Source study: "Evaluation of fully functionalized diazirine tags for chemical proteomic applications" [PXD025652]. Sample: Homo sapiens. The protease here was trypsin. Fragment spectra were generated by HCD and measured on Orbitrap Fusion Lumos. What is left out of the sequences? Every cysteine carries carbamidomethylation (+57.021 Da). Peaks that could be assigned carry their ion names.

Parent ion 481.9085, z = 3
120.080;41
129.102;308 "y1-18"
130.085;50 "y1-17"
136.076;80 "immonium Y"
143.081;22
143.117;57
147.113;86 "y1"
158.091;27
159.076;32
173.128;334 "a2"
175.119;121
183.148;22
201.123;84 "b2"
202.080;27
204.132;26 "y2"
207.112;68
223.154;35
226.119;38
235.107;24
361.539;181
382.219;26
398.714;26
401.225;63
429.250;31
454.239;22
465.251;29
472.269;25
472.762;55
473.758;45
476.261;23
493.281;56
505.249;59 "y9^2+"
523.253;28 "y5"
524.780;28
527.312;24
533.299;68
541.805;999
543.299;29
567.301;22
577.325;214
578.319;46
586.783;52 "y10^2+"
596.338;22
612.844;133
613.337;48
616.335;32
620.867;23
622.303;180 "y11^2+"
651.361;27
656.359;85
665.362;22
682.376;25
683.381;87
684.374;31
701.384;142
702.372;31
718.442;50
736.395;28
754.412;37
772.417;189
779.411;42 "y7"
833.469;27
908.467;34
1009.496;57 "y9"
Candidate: TVAYTEQKMTSGK
Conf.: very strong
Formula: C61H102N16O22S | Calculated mass: 1442.7075 Da | Explained intensity: 28% | Backbone bonds with an ion: 7 of 12 | From protein: Protein disulfide-isomerase A3 (PDIA3, P30101) | Species: Homo sapiens | Order taken from the database: T1-V2, T5-E6, Q7-K8, M9-S11